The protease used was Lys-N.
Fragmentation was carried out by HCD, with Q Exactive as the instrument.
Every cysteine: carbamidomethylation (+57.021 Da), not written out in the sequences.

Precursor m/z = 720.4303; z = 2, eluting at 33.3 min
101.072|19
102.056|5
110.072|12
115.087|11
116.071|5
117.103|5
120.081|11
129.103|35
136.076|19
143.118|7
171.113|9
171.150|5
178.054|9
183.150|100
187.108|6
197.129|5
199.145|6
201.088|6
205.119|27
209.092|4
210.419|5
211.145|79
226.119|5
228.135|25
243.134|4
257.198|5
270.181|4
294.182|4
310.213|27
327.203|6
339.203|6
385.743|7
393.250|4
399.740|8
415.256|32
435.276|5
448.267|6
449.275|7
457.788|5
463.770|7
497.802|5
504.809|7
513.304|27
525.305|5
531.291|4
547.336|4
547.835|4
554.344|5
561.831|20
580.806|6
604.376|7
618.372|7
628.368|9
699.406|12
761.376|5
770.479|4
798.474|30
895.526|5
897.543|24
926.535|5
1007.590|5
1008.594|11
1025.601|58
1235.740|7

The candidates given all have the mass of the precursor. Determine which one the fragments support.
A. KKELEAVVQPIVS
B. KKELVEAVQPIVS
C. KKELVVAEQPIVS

Candidate A: KKELEAVVQPIVS.

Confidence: confident, 99%
Peak annotations: 101.072 is immonium Q; 102.056 is immonium E; 187.108 is y2-H2O; 205.119 is y2; 257.198 is b2; 270.181 is int AVV; 310.213 is int PIV; 327.203 is int VVQ; 339.203 is int QPI; 399.740 is b7++; 415.256 is y4; 449.275 is b8++; 513.304 is b9++; 525.305 is y5-H2O; 561.831 is b10++; 618.372 is b11++; 628.368 is b5; 699.406 is b6; 770.479 is a7; 798.474 is b7; 897.543 is b8; 1007.590 is b9-H2O; 1025.601 is b9; 1235.740 is b11